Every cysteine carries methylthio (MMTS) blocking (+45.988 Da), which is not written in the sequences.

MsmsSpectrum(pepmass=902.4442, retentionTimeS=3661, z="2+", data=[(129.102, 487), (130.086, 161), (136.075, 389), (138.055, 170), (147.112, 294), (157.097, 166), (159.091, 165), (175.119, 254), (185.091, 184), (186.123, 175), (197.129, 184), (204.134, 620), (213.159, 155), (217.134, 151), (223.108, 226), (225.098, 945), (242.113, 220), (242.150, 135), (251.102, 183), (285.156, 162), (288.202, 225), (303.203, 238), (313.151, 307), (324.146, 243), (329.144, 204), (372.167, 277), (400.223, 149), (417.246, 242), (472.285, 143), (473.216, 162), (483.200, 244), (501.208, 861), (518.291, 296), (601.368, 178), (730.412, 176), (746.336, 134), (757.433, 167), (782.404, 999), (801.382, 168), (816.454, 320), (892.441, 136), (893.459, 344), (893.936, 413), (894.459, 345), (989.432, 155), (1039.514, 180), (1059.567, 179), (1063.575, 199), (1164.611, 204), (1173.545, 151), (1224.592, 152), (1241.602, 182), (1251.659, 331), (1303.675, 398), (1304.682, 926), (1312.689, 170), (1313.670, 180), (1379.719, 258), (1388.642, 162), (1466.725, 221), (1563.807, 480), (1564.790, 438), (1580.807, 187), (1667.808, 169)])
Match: HSFEPFGWGQLTNVGK (confidence 0.99)
Molecular formula: C84H118N22O23 | Theoretical neutral mass: 1802.8740 Da | Matched intensity: 37% | Neutral mass: 1802.874 Da
Fragment ions: {"129.10": "y_1-H2O", "130.09": "y_1-NH3", "147.11": "y_1", "159.09": "immonium W", "186.12": "y_2-H2O", "204.13": "y_2", "225.10": "b_2", "303.20": "y_3", "372.17": "b_3", "400.22": "y_4-NH3", "417.25": "y_4", "473.22": "a_4", "483.20": "b_4-H2O", "501.21": "b_4", "518.29": "y_5", "816.45": "y_8", "893.94": "p-NH3++", "1059.57": "y_10", "1303.68": "y_12"}

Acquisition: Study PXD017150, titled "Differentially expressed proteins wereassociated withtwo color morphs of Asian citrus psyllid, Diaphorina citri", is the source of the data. Organism of origin: Diaphorina citri. The peptides result from digestion with trypsin. Tandem mass spectra were obtained on Q Exactive.